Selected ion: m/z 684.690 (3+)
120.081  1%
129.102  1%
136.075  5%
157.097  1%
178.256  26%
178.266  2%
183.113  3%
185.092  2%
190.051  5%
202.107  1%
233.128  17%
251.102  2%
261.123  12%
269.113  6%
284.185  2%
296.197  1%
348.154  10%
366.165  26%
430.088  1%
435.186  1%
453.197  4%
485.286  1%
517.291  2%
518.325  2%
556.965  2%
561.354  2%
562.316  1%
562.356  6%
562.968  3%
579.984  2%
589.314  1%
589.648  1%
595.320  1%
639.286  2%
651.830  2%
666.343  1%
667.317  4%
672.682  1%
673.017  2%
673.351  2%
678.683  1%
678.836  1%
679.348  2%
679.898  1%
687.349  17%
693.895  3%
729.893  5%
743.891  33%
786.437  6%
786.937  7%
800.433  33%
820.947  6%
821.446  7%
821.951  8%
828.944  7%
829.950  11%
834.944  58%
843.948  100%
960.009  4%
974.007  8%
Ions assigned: 843.95 b16++, 834.94 b16-H2O++, 743.89 b14++, 800.43 b15++, 366.17 y3, 233.13 internal PY-CO, 687.35 b13++, 261.12 internal PY, 348.15 y3-H2O, 974.01 b18++, 821.45 y8, 269.11 y2, 136.08 immonium Y, 453.20 y4, 251.10 y2-H2O, 185.09 internal SP, 651.83 b12++, 678.68 prec-H2O+++, 678.84 b13-NH3++, 157.10 internal SP-CO, 435.19 y4-H2O
Putative peptide: ANDSGPRRYTIAALLSPYS (90%)
Mods: none | Explained intensity: 71% | Source protein: Transthyretin (TTR, P02766) | Species: Homo sapiens

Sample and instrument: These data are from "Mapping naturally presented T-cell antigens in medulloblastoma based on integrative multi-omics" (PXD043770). organism=Homo sapiens. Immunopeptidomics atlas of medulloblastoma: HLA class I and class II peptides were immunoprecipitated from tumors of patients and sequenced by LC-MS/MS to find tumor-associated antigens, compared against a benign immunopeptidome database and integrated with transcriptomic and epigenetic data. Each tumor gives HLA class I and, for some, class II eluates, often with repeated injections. Experimental condition: material: brain tumor tissue; clinical group: medulloblastoma; extract: HLA class II immunoprecipitation (Tü39 and L243). Protease treatment was omitted before the peptides were measured. Run on Orbitrap Fusion Lumos, fragmented with HCD.